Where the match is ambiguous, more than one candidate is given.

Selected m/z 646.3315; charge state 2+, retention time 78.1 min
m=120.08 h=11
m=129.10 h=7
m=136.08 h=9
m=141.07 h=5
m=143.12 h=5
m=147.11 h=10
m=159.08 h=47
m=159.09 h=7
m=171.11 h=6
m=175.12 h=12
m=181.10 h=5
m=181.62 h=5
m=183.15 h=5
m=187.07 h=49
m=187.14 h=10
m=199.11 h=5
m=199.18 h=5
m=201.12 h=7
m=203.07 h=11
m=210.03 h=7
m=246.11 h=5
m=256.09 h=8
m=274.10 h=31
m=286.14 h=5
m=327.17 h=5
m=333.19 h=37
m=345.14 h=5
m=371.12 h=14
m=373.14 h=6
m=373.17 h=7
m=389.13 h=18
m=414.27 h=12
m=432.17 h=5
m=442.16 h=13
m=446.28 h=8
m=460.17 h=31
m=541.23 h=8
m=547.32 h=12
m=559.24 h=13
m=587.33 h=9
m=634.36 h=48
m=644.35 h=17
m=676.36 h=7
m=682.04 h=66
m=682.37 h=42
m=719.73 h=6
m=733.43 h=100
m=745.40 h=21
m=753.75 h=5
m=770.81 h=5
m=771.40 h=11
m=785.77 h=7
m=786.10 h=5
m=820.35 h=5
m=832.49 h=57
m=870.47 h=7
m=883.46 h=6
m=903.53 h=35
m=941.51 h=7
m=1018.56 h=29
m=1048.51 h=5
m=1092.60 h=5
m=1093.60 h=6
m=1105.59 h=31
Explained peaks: y1+ = 147.11, y2+ = 333.19, y3+ = 446.28, y4+ = 547.32, y5+ = 634.36, y6+ = 733.43, y7+ = 832.49, y8+ = 903.53, y9+ = 1018.56, y10+ = 1105.59, b2+ = 187.07, b3+ = 274.10, b4+ = 389.13, b5+ = 460.17, b6+ = 559.24, y1-H2O+ = 129.10, b3-H2O+ = 256.09, b4-H2O+ = 371.12, b5-H2O+ = 442.16, b6-H2O+ = 541.23, a2+ = 159.08, a3+ = 246.11, a5+ = 432.17, int AV-CO = 143.12, int AV = 171.11, int SD = 203.07, int DAV = 286.14, int ASDA = 345.14, int SDAV = 373.17, immonium W = 159.09
Assignment: DASDAVVSTIWK (almost certain)
Mods: none
Monoisotopic mass: 1290.6456 Da
Precursor mass error: +2.2 ppm
Bonds covered: 10 of 11
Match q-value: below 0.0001

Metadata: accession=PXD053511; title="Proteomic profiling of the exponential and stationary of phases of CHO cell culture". Biological source: Cricetulus griseus. Sample conditions: strain: CHO-K1GS (non-antibody producing); material: cell pellet; medium: CD FortiCHO with 4 mM L-glutamine; treatment: cycloheximide before harvest; dose: 100 µg/ml for 5 min; time: 96 h (exponential phase). Cleaved with trypsin. Recorded with HCD fragmentation (instrument: Orbitrap Eclipse).